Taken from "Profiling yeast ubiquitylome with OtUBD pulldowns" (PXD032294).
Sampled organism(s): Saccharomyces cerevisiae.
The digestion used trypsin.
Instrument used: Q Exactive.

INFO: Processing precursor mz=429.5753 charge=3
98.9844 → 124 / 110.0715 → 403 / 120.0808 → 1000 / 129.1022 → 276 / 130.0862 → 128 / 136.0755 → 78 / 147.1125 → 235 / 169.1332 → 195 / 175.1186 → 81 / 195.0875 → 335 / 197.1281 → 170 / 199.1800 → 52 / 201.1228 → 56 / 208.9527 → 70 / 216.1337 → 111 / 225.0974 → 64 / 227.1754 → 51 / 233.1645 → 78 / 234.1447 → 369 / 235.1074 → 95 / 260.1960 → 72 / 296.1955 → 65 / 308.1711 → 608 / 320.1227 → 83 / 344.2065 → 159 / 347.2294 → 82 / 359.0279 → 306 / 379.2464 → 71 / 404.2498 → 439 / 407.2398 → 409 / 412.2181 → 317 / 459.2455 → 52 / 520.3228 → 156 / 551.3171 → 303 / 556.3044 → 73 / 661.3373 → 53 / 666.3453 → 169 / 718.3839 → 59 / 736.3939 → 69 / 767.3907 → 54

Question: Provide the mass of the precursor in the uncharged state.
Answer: In daltons, 1285.704, from (m/z − 1.00728) × 3.

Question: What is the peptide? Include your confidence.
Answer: {"GHLVLTDFGLSK": "confident, 99%"}

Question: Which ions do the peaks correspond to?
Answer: 147.1125 = y1, 234.1447 = y2, 347.2294 = y3, 404.2498 = y4, 551.3171 = y5, 666.3453 = y6, 767.3907 = y7, 195.0875 = b2, 308.1711 = b3, 407.2398 = b4, 520.3228 = b5, 736.3939 = b7, 129.1022 = y1-H2O, 130.0862 = y1-NH3, 216.1337 = y2-H2O, 718.3839 = b7-H2O, 379.2464 = a4, 201.1228 = internal LS, 320.1227 = internal DFG, 110.0715 = Imm-H, 120.0808 = Imm-F

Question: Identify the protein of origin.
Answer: Serine/threonine-protein kinase YPK3 (YPK3, P38070), residues 289 to 300.

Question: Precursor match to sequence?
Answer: Error +0.8 ppm vs. calculated m/z 429.5750.

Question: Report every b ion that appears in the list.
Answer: b2, b3, b4, b5 and b7.

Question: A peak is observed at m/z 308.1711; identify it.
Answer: The peak at m/z 308.1711 is assigned to b3, which represents the first 3 residues (GHL), charge 1+.